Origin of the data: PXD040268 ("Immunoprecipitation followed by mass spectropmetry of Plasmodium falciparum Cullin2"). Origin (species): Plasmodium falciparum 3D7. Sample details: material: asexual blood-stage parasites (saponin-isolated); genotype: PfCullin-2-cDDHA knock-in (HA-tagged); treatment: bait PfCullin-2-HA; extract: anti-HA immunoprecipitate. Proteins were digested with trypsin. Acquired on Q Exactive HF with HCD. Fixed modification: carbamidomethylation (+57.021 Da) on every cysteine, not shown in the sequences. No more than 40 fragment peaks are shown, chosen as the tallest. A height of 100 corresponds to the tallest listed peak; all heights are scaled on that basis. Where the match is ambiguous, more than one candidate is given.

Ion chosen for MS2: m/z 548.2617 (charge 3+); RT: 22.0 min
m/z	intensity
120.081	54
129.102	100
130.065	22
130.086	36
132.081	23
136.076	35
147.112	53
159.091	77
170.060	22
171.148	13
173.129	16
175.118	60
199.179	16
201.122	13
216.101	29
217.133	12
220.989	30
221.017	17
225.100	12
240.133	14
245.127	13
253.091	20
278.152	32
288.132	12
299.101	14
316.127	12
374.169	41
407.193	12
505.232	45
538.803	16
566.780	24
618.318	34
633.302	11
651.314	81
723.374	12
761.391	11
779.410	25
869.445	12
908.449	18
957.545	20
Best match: IDHFNFNHLNTDR 90%
Matched intensity: 22%; Bonds covered: 3 of 12; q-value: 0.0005; From protein: Ubiquitin carboxyl-terminal hydrolase, putative (PF3D7_0726500, Q8IBJ1); Residues: 194-206; Species: Plasmodium falciparum
Fragment annotation:
| m/z | ion |
|---|---|
| 120.081 | imm F |
| 175.118 | y1+ |
| 201.122 | a2+ |
| 374.169 | y3-NH3+ |
| 505.232 | y4+ |
| 618.318 | y5+ |